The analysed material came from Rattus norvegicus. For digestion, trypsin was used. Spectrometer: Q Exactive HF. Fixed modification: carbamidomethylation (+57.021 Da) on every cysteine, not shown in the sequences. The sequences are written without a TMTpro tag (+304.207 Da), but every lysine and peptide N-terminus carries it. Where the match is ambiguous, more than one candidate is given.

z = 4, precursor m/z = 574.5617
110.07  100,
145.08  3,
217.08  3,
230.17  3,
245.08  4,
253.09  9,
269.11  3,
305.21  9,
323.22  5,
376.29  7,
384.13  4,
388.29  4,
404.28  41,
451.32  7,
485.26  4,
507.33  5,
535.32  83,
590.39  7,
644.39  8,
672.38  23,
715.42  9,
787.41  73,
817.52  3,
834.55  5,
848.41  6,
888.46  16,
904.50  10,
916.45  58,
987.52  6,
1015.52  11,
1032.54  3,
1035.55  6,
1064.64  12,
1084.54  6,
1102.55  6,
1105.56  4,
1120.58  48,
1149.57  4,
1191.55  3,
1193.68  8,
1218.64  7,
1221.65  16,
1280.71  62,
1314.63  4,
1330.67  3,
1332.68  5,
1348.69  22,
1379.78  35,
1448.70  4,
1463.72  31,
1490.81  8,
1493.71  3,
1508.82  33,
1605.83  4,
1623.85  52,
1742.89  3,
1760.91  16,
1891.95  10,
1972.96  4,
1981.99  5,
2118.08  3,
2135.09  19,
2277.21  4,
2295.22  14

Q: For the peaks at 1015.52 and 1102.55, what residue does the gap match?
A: gap=87.03; residue=serine (S); residue mass=87.03

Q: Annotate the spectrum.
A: 451.32: y1 | 834.55: y4 | 1064.64: y6 | 1193.68: y7 | 1280.71: y8 | 1379.78: y9 | 1508.82: y10 | 1623.85: y11 | 1760.91: y12 | 1891.95: y13 | 404.28: b1 | 535.32: b2 | 672.38: b3 | 787.41: b4 | 916.45: b5 | 1015.52: b6 | 1102.55: b7 | 590.39: y2-NH3 | 817.52: y4-NH3 | 1490.81: y10-H2O | 1605.83: y11-H2O | 1742.89: y12-H2O | 1084.54: b7-H2O | 1314.63: b9-H2O | 376.29: a1 | 507.33: a2 | 644.39: a3 | 888.46: a5 | 987.52: a6 | 2295.22: prec | 217.08: internal SE | 245.08: internal DE | 253.09: internal HD | 269.11: internal MH | 384.13: internal MHD | 110.07: H immonium | 305.21: whole tag

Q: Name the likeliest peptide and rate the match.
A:
* VMHDEVSETENIRK (confident)

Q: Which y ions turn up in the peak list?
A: y1, y4, y6, y7, y8, y9, y10, y11, y12 and y13.